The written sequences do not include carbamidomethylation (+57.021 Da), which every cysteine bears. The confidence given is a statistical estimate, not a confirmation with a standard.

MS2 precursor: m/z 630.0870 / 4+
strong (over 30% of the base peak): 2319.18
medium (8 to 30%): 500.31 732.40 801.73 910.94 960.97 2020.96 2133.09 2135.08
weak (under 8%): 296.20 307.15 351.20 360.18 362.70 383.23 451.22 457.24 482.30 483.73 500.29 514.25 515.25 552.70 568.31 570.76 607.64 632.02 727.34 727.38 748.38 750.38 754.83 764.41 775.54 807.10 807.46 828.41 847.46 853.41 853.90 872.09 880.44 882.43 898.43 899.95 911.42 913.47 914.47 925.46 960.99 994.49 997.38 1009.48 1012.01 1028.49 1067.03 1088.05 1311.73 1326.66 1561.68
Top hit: VVSVLTVLHQDWLN[+0.9840]GKEYKCK (55%)
Fragment annotation: 307.15: y2; 727.34: y5; 514.25: y8++; 1326.66: y10; 853.90: y13++; 2133.09: y17; 1067.03: y17++; 2319.18: y19; 1009.48: y8-H2O

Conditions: Proteins were subjected to digestion with trypsin. The peptides were measured on Q Exactive.